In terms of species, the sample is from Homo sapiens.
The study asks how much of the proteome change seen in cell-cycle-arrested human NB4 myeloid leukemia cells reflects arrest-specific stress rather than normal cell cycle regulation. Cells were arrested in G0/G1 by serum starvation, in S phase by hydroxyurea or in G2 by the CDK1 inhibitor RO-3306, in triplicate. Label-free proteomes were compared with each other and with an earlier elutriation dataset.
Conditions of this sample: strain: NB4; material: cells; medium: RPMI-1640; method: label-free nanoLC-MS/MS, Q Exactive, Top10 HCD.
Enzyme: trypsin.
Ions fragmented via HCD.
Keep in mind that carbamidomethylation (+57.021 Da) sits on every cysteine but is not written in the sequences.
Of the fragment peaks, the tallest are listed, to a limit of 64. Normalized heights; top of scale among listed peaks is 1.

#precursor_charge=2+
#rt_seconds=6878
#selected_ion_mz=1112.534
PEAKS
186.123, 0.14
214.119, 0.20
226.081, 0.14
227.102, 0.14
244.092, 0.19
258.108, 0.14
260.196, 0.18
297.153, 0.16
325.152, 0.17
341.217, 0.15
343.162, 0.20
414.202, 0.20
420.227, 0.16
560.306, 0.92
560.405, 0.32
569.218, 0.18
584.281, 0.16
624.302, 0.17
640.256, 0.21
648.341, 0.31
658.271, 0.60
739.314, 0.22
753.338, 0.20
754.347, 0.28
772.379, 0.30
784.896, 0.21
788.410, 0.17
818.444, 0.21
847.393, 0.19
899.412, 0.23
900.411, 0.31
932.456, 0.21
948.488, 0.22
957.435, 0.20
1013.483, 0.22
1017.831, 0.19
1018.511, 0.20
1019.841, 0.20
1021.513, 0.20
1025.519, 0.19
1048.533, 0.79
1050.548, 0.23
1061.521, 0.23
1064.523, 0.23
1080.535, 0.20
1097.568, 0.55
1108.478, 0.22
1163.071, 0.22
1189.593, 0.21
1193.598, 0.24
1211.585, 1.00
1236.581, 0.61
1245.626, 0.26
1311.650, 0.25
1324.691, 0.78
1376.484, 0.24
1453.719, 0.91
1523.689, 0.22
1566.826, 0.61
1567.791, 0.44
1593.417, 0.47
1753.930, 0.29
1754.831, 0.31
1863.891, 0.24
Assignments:
ion	m/z
y2	260.20
y3	420.23
y5	648.34
y7	818.44
y9	1048.53
y10	1211.59
y11	1324.69
y12	1453.72
y13	1566.83
b2	244.09
b3	343.16
b6	658.27
b8	900.41
b9	1013.48
y10-H2O	1193.60
y16-H2O	1863.89
y16-H2O^2	932.46
b2-H2O	226.08
b3-H2O	325.15
b5-H2O	569.22
b6-H2O	640.26
b7-H2O	753.34
internal-NV-CO	186.12
internal-NV	214.12
Suggested sequence: ENVEDAIELYTEAVDLCLK [0.99]
Modifications: only the fixed ones; Molecular formula: C96H154N22O36S; Share of listed intensity explained: 44%; Backbone bonds with an ion: 11 of 18; Source protein: Calpain-7 (CAPN7, Q9Y6W3); Organism: Homo sapiens; Stretches of unproven order: E1-N2, E4-A6, T11-E12, A13-V14, D15-L16, L18-K19